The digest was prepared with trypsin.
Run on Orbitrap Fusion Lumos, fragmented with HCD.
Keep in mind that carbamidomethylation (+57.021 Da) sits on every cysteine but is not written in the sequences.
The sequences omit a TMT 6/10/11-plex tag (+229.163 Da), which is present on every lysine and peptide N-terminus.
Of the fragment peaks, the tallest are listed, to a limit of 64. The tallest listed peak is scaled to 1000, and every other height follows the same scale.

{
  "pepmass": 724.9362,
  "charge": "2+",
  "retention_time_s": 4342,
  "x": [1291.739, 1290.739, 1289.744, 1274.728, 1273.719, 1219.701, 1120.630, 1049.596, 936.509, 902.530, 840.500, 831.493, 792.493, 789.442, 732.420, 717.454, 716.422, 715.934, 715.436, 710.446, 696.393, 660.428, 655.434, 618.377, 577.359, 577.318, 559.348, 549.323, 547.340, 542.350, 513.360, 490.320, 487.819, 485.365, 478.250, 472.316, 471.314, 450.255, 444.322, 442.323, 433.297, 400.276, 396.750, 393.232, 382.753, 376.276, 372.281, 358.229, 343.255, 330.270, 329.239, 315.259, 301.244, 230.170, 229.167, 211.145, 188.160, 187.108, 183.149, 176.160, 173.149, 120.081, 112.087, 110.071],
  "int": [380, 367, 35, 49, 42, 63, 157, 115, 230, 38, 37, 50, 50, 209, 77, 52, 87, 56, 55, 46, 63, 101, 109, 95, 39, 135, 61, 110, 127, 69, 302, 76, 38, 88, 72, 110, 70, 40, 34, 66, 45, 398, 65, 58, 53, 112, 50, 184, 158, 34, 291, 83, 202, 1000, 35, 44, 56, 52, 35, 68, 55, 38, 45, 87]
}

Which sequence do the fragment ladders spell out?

Neutral precursor mass: 1447.858 Da, from m/z 724.9362 at charge 2+.

y ladder (C-terminus first), start = water + proton (19.018):
y1 376.276: +357.258 = K(+229.16)
y2 433.297: +57.021 = G
y3 490.320: +57.023 = G
y4 547.340: +57.020 = G
y5 618.377: +71.037 = A
y6 732.420: +114.043 = N
y7 789.442: +57.022 = G
y8 936.509: +147.067 = F
y9 1049.596: +113.087 = L/I
y10 1120.630: +71.034 = A
Subtracting the last y ion from MH+: 328.24 = V with the terminal +229.16

The b-ion series, read from the N-terminus, with a start of 1.007 (one proton):
b1 329.239: +328.232 = V with the terminal +229.16
b2 400.276: +71.037 = A
b3 513.360: +113.084 = L/I
b4 660.428: +147.068 = F
b5 717.454: +57.026 = G
b6 831.493: +114.039 = N
b7 902.530: +71.037 = A

The sequence assigned to this spectrum is VAIFGNAGGGK, and its computed mass is 1447.855 Da. Telling L from I takes more than these masses.

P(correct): 0.99
Fragment annotation: 230.170 cleaved tag, 400.276 b2, 513.360 b3, 329.239 b1, 936.509 y8, 789.442 y7, 301.244 a1, 1120.630 y10, 547.340 y4, 1049.596 y9, 376.276 y1, 660.428 b4, 618.377 y5, 485.365 a3, 716.422 precursor-NH3++, 732.420 y6, 490.320 y3, 715.934 precursor-H2O++, 717.454 b5, 831.493 b6, 372.281 a2, 433.297 y2, 902.530 b7, 120.081 imm(F)